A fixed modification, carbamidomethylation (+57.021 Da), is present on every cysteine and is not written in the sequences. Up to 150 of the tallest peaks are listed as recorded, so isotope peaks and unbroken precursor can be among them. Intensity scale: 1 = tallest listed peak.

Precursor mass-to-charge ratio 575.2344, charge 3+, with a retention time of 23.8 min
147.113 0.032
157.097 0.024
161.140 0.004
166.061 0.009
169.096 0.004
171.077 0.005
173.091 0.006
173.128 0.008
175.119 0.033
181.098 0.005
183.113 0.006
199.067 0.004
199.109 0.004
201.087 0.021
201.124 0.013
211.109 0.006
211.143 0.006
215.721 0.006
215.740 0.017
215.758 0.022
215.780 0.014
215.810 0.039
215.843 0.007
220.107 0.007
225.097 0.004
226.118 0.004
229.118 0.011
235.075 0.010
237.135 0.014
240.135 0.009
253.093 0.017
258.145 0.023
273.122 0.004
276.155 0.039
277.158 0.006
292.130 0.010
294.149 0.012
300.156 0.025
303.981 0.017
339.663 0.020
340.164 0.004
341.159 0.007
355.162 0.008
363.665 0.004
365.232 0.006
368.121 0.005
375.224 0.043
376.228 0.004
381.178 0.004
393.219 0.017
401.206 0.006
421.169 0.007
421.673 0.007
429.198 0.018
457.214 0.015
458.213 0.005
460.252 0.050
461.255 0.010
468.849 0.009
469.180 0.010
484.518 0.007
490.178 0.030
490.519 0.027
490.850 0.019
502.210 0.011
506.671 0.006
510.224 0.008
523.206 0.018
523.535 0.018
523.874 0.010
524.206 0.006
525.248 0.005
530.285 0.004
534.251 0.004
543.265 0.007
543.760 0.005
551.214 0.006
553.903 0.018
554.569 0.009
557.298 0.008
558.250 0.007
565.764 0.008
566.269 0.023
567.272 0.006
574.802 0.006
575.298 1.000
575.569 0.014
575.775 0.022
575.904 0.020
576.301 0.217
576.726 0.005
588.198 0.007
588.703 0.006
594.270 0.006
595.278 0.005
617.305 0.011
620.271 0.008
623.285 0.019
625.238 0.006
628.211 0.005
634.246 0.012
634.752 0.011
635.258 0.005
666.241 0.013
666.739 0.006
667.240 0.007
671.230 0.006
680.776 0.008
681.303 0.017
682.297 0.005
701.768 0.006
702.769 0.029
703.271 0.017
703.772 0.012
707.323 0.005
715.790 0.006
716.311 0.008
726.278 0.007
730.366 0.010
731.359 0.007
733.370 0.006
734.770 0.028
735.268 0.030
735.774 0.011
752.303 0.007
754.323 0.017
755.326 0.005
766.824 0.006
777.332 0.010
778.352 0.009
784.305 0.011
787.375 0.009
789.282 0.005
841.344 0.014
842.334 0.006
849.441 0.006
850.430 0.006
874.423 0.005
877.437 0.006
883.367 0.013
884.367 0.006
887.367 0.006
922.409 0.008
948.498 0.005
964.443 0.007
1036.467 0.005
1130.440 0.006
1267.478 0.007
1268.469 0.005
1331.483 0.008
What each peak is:
  147.113 y1
  157.097 b2
  294.149 y2
  341.159 y5^2
  365.232 a4
  368.121 HDD internal
  393.219 b4
  421.169 y6^2
  421.673 y6^2 iso1
  457.214 y3
  458.213 y3 iso1
  523.206 y12^3
  523.535 y12^3 iso1
  523.874 y12^3 iso2
  524.206 y12^3 iso3
  551.214 y8^2
  553.903 prec-CH4SO^3
  594.270 y4
  617.305 y5-CH4SO
  623.285 b6
  625.238 b11-H2O^2
  634.246 b11^2
  634.752 b11^2 iso1
  635.258 b11^2 iso2
  666.241 y10^2
  666.739 y10^2 iso1
  667.240 y10^2 iso2
  681.303 y5
  702.769 y11-CH4SO^2
  703.271 y11-CH4SO^2 iso1
  703.772 y11-CH4SO^2 iso2
  715.790 b12^2
  734.770 y11^2
  735.268 y11^2 iso1
  735.774 y11^2 iso2
  752.303 y12-CH4SO^2
  754.323 b7
  755.326 b7 iso1
  777.332 y6-CH4SO
  784.305 y12^2
  789.282 b13^2
  841.344 y6
  883.367 b8
  884.367 b8 iso1
  1130.440 b10
  1267.478 b11
  1331.483 y10
First choice: GVVHDDMECSHYM(ox)K 99%
Mods: oxidation on M13
Molecular formula: C70H106N20O25S3
Precursor mass error: +0.8 ppm
Cleavages seen: 11 of 13
Source protein: Methionine aminopeptidase 2 (METAP2, Q3ZC89)
Position in protein: 371-384
Organism: Bos taurus
Residues the ladder does not order: G1-V2

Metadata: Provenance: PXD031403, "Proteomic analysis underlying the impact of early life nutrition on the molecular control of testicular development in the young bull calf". Biological source: Bos taurus. Sample conditions: material: testes parenchyma. The digestion used trypsin. Setup: Q Exactive, HCD.